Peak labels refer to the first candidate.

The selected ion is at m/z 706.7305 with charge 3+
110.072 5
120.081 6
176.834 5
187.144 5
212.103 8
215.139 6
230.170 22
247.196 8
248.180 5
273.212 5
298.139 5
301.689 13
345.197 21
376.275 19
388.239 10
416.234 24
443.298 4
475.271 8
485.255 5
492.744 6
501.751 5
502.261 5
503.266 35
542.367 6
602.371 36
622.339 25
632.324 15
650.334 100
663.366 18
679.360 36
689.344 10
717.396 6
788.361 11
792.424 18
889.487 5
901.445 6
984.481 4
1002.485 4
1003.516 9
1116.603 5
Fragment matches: [(376.275, "y1"), (602.371, "y3"), (301.689, "y3++"), (717.396, "y4"), (792.424, "b7"), (1003.516, "b9"), (502.261, "b9++"), (1116.603, "b10"), (110.072, "immonium H"), (230.170, "cleaved tag")]
Interpretation: ALDHLEIPNIITADPEK[TMT6plex]
Assignment confidence: highly likely
Chemical formula: C92[13C]4H157N22[15N]O30 | Monoisotopic mass: 2117.1571 Da | Mass error: +5.9 ppm | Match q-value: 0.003 | From protein: Imidazole glycerol phosphate synthase subunit HisH (hisH, A0A6P1ZDC4) | Taxon: Oceanidesulfovibrio marinus | Residues the ladder does not order: A1-I7, P8-N9, I11-A13, P15-E16

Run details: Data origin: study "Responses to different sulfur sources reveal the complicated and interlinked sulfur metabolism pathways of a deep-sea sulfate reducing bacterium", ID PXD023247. The biological source of the sample is Oceanidesulfovibrio marinus. Experimental condition: run type: fraction series; strain: CS1; material: cells. The peptides result from digestion with trypsin. Fragmentation by HCD; spectra measured on Q Exactive Plus.